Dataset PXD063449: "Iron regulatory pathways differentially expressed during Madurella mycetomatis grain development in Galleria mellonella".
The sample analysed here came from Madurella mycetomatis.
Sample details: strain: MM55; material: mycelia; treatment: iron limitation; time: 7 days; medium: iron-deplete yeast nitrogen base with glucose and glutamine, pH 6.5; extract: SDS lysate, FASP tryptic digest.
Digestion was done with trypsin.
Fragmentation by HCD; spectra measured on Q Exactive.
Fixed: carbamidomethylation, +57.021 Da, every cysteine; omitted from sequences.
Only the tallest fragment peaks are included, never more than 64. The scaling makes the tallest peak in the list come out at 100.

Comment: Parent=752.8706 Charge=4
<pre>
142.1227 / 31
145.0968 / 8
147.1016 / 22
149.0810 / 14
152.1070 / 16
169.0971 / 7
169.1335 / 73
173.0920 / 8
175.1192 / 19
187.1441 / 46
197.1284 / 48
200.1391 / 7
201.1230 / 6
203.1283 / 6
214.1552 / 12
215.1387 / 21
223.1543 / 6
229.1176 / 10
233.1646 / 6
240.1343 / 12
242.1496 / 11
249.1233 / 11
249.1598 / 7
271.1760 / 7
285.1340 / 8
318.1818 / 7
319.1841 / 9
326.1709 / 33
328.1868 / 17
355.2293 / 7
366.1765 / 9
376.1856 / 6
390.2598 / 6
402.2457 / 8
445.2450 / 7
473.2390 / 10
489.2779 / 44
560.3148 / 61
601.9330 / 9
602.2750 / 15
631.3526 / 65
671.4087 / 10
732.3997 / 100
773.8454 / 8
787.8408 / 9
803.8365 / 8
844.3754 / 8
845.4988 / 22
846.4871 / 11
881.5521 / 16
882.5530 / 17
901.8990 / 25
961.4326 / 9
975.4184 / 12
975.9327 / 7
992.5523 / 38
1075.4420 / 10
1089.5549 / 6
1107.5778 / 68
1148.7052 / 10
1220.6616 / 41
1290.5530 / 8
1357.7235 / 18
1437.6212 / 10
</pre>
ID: LTPVEFEKDDDTNFHIDFITAASNLR
Confidence in the match: 90%
Chemical formula: C134H202N34O45; Calculated monoisotopic mass: 3007.4563 Da; Precursor mass error: -1.0 ppm; Intensity explained: 57%; Observed mass: 3007.453 Da
Ion assignments:
  145.10 internal TA-CO
  173.09 internal TA
  175.12 y(1)
  187.14 a(2)
  197.13 b(2)-H2O
  201.12 internal VE-CO
  215.14 b(2)
  229.12 internal VE
  271.18 y(2)-NH3
  285.13 internal FH
  326.17 internal PVE
  366.18 internal HID
  376.19 internal VEF
  402.25 y(3)
  473.24 internal PVEF
  489.28 y(4)
  560.31 y(5)
  631.35 y(6)
  732.40 y(7)
  992.55 y(9)
  1107.58 y(10)
  1220.66 y(11)
  1357.72 y(12)